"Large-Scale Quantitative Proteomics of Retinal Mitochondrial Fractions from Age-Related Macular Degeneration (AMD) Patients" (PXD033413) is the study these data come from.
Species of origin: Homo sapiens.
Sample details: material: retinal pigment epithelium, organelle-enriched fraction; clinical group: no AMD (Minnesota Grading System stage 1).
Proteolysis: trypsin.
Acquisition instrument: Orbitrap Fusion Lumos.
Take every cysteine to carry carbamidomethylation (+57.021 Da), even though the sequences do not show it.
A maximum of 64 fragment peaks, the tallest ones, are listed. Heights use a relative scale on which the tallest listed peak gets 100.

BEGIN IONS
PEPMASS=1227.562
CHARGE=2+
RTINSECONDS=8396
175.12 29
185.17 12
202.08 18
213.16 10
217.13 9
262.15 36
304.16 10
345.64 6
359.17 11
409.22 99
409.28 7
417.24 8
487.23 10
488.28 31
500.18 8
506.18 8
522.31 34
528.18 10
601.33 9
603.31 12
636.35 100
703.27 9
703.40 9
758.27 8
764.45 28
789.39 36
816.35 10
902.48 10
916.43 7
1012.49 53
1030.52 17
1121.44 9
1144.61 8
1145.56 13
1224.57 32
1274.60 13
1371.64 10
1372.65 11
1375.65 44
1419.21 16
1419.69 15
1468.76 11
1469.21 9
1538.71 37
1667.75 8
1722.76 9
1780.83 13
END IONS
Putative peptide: SNLDPFNQYTEDQIWDALER (prob. 0.99)
Molecular formula: C108H156N28O38; Theoretical neutral mass: 2453.1135 Da; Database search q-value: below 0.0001; Source protein: ATP-binding cassette sub-family C member 5 (ABCC5, O15440); Position in protein: 1286-1305; Observed mass: 2453.109 Da
Fragment annotation: 175.12 [y_1+ +R], 304.16 [y_2+ +E], 417.24 [y_3+ +L], 488.28 [y_4+ +A], 603.31 [y_5+ +D], 789.39 [y_6+ +W], 902.48 [y_7+ +I], 1030.52 [y_8+ +Q], 1145.56 [y_9+ +D], 1274.60 [y_10+ +E], 1375.65 [y_11+ +T], 1538.71 [y_12+ +Y], 1780.83 [y_14+ +NQ], 202.08 [b_2+ +SN], 916.43 [b_8+], 359.17 [int PFN], 487.23 [int PFNQ]